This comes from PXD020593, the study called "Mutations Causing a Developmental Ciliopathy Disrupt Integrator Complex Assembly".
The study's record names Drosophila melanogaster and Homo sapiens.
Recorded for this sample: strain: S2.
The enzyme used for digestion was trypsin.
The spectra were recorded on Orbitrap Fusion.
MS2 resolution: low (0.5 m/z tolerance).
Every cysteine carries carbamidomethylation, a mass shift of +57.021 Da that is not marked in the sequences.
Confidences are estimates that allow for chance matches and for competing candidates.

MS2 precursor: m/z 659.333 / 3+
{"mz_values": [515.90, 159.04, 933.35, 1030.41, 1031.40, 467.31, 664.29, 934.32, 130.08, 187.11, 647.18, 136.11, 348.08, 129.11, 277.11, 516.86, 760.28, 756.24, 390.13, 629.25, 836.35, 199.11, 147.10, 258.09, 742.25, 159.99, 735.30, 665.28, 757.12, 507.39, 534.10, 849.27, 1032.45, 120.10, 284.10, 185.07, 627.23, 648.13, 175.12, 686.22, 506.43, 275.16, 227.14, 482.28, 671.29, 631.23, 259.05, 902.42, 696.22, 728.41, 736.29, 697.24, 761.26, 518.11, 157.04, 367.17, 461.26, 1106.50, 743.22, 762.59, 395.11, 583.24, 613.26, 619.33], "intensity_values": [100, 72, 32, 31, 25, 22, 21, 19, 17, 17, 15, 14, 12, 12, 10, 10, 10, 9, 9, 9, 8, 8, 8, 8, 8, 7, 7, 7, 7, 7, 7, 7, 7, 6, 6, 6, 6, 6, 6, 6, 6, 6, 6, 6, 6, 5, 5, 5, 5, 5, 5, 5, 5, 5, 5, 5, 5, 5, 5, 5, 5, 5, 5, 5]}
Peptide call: M(+15.99)EASVLLWPPTAPYEQK (0.99)
Mods: oxidation on M1
Molecular formula: C91H138N20O27S
Intensity explained: 66%
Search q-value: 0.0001
Source protein: Integrator complex subunit 14 (IntS14, Q9VPY0)
Location: 243-259
Taxon: Drosophila melanogaster
Observed mass: 1974.977 Da
Order not shown by the fragments: M1-E2, S4-V5, Y14-E15
Annotation: y9 2+ = 515.90; Imm-W = 159.04; y8 = 933.35; y9 = 1030.41; y9 iso1 = 1031.40; y8 2+ = 467.31; y5 = 664.29; y8 iso1 = 934.32; b6 = 647.18; Imm-Y = 136.11; b3 = 348.08; y1-H2O or y2-H2O 2+ = 129.11; b2 = 277.11; b7 = 760.28; b6-H2O = 629.25; y7 = 836.35; y1 = 147.10; y2-NH3 = 258.09; b7-H2O = 742.25; y6 = 735.30; b5 = 534.10; y4 2+ = 284.10; b6 iso1 = 648.13; y2 = 275.16; b7 iso1 = 761.26; b7-H2O iso1 = 743.22